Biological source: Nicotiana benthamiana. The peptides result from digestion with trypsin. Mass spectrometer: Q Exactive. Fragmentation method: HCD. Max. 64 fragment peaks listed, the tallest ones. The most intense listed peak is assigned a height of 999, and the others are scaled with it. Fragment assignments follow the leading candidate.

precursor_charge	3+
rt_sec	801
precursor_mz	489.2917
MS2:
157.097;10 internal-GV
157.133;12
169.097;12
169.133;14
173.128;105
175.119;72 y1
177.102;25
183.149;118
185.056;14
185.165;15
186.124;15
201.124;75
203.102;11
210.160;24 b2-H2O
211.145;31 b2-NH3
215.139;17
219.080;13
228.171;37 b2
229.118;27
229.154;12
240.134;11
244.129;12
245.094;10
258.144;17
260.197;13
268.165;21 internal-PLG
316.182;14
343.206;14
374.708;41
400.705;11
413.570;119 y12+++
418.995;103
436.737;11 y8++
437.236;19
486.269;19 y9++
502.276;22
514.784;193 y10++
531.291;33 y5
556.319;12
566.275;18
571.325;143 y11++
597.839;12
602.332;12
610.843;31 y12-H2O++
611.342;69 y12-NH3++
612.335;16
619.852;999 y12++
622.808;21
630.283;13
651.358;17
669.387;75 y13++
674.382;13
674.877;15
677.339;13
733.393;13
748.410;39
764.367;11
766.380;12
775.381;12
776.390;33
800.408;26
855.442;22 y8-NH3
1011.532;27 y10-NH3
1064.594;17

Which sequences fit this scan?
KVPLGVNARPSATR (0.99)